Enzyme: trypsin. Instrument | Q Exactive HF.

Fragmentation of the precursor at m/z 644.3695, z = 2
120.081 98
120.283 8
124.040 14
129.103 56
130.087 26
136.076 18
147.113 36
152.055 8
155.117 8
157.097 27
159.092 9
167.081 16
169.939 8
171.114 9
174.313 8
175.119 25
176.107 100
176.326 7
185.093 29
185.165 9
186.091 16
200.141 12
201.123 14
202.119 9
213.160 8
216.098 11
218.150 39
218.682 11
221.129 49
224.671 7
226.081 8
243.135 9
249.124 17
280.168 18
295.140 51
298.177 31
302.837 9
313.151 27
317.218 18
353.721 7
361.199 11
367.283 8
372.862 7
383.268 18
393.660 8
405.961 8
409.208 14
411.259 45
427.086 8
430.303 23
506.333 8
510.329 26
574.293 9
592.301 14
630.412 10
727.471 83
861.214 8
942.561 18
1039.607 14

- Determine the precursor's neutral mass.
  Mass (neutral) 1286.724 Da, computed as (m/z − 1.00728) × 2.

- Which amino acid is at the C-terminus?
  Lysine, symbol K.

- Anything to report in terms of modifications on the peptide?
  No, none.

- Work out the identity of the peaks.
  147.113: y_1 +K
218.150: y_2 +A
317.218: y_3 +V
430.303: y_4 +L
630.412: y_6 +SI
727.471: y_7 +P
942.561: y_9 +SQ
1039.607: y_10 +P
249.124: b_2 +FT
129.103: y_1-H2O
130.087: y_1-NH3
200.141: y_2-H2O
201.123: y_2-NH3
221.129: a_2
280.168: internal PSI-H2O
295.140: internal PSQ-H2O
298.177: internal PSI
313.151: internal PSQ
411.259: internal PSIL
510.329: internal PSILV
120.081: Imm-F

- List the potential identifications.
  FTPSQPSILVAK
Conf.: 0.99

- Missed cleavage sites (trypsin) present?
  None present.

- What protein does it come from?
  phosphoenolpyruvate--glycerone phosphotransferase (dhaM, B4EW92, Proteus mirabilis), residues 399 to 410.

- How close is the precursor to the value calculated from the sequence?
  With a calculated m/z of 644.3690, the error comes to +0.8 ppm.

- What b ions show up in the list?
  b2.